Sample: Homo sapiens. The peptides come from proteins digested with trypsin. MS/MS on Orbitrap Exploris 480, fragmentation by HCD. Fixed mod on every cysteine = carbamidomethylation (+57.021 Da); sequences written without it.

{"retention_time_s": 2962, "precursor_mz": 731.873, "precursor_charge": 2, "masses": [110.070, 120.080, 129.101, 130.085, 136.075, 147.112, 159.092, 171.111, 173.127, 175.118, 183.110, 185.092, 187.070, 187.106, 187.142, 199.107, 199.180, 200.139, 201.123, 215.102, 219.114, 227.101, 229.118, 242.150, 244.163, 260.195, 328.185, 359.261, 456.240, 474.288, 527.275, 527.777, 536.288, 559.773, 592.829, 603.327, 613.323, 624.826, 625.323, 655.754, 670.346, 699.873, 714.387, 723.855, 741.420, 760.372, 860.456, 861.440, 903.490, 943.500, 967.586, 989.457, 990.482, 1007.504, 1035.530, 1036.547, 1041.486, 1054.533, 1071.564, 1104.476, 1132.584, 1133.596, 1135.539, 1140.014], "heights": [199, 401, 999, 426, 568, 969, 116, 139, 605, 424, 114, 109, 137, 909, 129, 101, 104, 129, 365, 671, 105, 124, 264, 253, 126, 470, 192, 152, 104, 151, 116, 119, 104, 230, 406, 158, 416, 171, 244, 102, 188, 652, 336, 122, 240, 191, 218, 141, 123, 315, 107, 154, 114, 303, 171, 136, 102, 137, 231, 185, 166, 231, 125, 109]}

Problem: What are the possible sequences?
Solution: DVLQM(+15.99)KEEDVLK, 0.99

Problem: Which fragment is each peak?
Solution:
- y(1)-H2O, 129.10
- y(1), 147.11
- a(2), 187.11
- b(2), 215.10
- precursor-CH4SO++, 699.87
- y(2), 260.20
- y(1)-NH3, 130.09
- y(10)-CH4SO++, 592.83
- y(8)-CH4SO, 943.50
- y(8), 1007.50
- y(10)++ iso1, 625.32
- y(9)-CH4SO, 1071.56
- y(9)-NH3++, 559.77
- y(7), 860.46
- b(3), 328.19
- b(9), 1104.48
- y(10)++, 624.83
- y(5), 603.33
- b(8), 989.46
- y(3), 359.26
- y(4), 474.29
- y(8)-NH3, 990.48
- b(4), 456.24

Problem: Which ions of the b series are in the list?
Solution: b2, b3, b4, b8 and b9.

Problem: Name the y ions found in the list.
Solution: y1, y2, y3, y4, y5, y7, y8 and y10.

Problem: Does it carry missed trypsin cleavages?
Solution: Missed sites: 1, after K6.

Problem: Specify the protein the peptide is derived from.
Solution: Small ribosomal subunit protein uS2B (RPSA2, A0A8I5KQE6), residues 6 to 17; it is shared, with other genes numbering 1.